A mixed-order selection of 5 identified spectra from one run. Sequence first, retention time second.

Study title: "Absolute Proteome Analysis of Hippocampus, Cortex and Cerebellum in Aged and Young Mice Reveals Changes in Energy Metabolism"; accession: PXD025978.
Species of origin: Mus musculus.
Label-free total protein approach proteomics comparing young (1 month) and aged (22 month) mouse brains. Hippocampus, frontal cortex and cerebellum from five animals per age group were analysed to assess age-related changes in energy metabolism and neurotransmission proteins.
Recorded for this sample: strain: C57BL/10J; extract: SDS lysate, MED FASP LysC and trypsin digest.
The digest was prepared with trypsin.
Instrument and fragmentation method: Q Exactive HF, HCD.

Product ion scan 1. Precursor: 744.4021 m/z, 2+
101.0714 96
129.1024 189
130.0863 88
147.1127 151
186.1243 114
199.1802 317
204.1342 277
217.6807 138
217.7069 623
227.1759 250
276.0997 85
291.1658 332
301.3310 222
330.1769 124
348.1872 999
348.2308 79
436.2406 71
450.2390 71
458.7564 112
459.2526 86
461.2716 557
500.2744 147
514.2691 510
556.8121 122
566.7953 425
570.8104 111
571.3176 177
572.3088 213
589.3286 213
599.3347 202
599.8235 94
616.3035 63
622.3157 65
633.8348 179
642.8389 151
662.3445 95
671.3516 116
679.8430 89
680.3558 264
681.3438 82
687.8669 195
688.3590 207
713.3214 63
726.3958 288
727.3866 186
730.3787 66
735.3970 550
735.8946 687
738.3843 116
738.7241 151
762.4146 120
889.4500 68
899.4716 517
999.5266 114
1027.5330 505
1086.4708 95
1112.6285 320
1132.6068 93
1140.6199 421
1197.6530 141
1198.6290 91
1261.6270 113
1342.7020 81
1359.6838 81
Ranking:
  LLESRYHQIGSGK (prob. 99%)
Labelled peaks: y1 +K = 147.1127, y2 +G = 204.1342, y3 +S = 291.1658, y4 +G = 348.1872, y5 +I = 461.2716, y6 +Q = 589.3286, y7 +H = 726.3958, y8 +Y = 889.4500, y10++ +SR = 566.7953, y11 +E = 1261.6270, y12++ +L = 687.8669, b2 +LL = 227.1759, b6 = 762.4146, b7 +H = 899.4716, b7++ = 450.2390, b8 +Q = 1027.5330, b8++ = 514.2691, b9 +I = 1140.6199, b9++ = 570.8104, b11++ +GS = 642.8389, b12++ +G = 671.3516, y1-H2O = 129.1024, y1-NH3 = 130.0863, y2-H2O = 186.1243, y4-H2O = 330.1769, y6-H2O = 571.3176, y6-NH3 = 572.3088, y11-H2O++ = 622.3157, b11-H2O++ = 633.8348, b12-H2O++ = 662.3445, a2 = 199.1802, precursor-H2O++ = 735.3970, precursor-NH3++ = 735.8946, imm(Q) = 101.0714
RT: 27.9 min

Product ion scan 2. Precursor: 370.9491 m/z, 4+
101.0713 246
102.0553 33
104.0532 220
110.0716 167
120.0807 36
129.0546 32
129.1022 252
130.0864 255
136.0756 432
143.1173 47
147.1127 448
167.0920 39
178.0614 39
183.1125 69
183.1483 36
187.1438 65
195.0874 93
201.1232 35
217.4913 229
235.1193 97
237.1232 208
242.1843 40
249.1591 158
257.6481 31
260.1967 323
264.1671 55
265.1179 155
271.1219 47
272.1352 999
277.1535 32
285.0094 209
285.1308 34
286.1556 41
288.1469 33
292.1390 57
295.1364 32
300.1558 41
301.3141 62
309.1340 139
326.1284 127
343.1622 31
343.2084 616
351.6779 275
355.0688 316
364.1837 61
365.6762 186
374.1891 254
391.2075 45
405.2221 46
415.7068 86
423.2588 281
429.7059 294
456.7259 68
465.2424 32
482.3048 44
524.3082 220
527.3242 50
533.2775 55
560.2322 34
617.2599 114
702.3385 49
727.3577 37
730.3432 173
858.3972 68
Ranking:
  MGHPHGLQVTYLK (prob. 99%)
Labelled peaks: y1 +K = 147.1127, y2 +L = 260.1967, y3 +Y = 423.2588, y4 +T = 524.3082, b3 +MGH = 326.1284, b6 +PHG = 617.2599, b6++ = 309.1340, b7 +L = 730.3432, b7++ = 365.6762, b8 +Q = 858.3972, b8++ = 429.7059, y1-H2O = 129.1022, y1-NH3 = 130.0864, y2-H2O = 242.1843, internal-GHP = 292.1390, internal-VTY = 364.1837, internal-PHGL = 405.2221, imm(Q) = 101.0713, imm(M) = 104.0532, imm(H) = 110.0716, imm(Y) = 136.0756
RT: 43.2 min

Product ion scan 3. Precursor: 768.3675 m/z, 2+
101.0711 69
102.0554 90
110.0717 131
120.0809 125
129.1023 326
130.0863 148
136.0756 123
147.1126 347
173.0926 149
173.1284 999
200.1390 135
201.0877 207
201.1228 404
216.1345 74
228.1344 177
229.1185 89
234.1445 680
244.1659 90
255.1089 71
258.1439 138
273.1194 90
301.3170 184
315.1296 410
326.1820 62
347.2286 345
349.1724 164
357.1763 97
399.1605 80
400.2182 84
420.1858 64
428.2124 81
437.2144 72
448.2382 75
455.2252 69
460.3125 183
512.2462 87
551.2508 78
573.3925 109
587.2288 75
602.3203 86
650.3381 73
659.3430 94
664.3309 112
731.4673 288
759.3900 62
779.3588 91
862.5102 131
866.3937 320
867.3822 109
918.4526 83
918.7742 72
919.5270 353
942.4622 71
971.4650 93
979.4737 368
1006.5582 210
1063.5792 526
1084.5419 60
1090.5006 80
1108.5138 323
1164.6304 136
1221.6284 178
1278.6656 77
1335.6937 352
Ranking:
  AENLELSDLCVSDK (prob. 95%)
  AENLELSDLCVDSK (prob. 5%)
Two adjacent residues could be the other way round.
Labelled peaks for the first candidate: y1 +K = 147.1126, y3 +SD = 349.1724, y4 +V = 448.2382, y5 +C = 551.2508, y6 +L = 664.3309, y7 +D = 779.3588, y8 +S = 866.3937, y9 +L = 979.4737, y10 +E = 1108.5138, b2 +AE = 201.0877, b3 +N = 315.1296, b4 +L = 428.2124, y1-H2O = 129.1023, y1-NH3 = 130.0863, y10-H2O = 1090.5006, a2 = 173.0926, a4 = 400.2182, internal-ENL = 357.1763, imm(E) = 102.0554
RT: 79.1 min

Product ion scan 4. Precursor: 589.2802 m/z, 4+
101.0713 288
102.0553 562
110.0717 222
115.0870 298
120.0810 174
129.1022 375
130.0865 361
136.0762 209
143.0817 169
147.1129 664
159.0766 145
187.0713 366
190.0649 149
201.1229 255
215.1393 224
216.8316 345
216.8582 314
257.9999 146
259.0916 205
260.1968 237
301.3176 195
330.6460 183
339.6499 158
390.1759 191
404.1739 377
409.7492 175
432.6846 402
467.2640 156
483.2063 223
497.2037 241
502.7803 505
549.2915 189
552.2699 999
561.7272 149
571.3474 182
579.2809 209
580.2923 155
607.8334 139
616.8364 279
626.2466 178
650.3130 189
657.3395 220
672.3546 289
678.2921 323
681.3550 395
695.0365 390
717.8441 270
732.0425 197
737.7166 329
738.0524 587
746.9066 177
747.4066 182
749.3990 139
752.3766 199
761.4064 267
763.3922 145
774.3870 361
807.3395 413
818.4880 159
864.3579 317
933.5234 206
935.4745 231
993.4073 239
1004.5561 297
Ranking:
  (-17.03)-QHRESGEGEEEVADSARLMLK (prob. 99%)
Labelled peaks: y1 +K = 147.1129, y2 +L = 260.1968, y7 = 818.4880, y7++ = 409.7492, y8 +D = 933.5234, y8++ = 467.2640, y9 +A = 1004.5561, y9++ = 502.7803, y11++ +EV = 616.8364, y12++ +E = 681.3550, y14++ +GE = 774.3870, b6 = 678.2921, b6++ = 339.6499, b7 +E = 807.3395, b7++ = 404.1739, b8 +G = 864.3579, b8++ = 432.6846, b9 +E = 993.4073, b9++ = 497.2037, b10++ +E = 561.7272, b11++ +E = 626.2466, y1-H2O = 129.1022, y1-NH3 = 130.0865, y11-H2O++ = 607.8334, y12-H2O++ = 672.3546, b6-H2O++ = 330.6460, internal-SA = 159.0766, internal-GE = 187.0713, internal-EE = 259.0916, imm(Q) = 101.0713, imm(E) = 102.0553, imm(H) = 110.0717
RT: 59.3 min

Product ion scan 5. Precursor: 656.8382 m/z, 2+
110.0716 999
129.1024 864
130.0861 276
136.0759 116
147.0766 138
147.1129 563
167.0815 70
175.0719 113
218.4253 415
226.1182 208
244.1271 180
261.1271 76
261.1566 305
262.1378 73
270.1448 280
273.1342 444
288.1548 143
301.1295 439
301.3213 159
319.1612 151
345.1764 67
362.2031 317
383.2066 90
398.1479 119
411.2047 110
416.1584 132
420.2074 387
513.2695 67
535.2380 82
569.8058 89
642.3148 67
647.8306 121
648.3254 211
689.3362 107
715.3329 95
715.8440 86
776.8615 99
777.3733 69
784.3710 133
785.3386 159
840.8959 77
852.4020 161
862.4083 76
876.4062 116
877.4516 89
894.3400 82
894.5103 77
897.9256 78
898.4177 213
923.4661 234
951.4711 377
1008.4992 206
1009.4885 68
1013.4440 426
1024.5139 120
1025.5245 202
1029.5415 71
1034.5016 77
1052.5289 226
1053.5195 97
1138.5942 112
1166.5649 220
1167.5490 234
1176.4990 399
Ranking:
  SSLMNRYVTNK (prob. 99%)
Labelled peaks: y1 +K = 147.1129, y2 +N = 261.1566, y3 +T = 362.2031, y8 = 1025.5245, y8++ = 513.2695, y9 +L = 1138.5942, y9++ = 569.8058, b2 +SS = 175.0719, b3 +L = 288.1548, b6 +MNR = 689.3362, b6++ = 345.1764, b7 +Y = 852.4020, b8 +V = 951.4711, b9 +T = 1052.5289, b10 +N = 1166.5649, y1-H2O = 129.1024, y1-NH3 = 130.0861, y2-NH3 = 244.1271, y7-NH3 = 877.4516, y8-NH3 = 1008.4992, b3-H2O = 270.1448, b9-H2O = 1034.5016, a2 = 147.0766, precursor-H2O++ = 647.8306, precursor-NH3++ = 648.3254, imm(Y) = 136.0759
Probable second peptide in the scan: HYDLSYDTGDK, 2+, precursor 657.29. Ions: y2 = 262.1378, b2 = 301.1295, y3 = 319.1612, b3 = 416.1584, y4 = 420.2074, y5 = 535.2380, y8 = 898.4177, y9 = 1013.4440, y10 = 1176.4990
RT: 35.3 min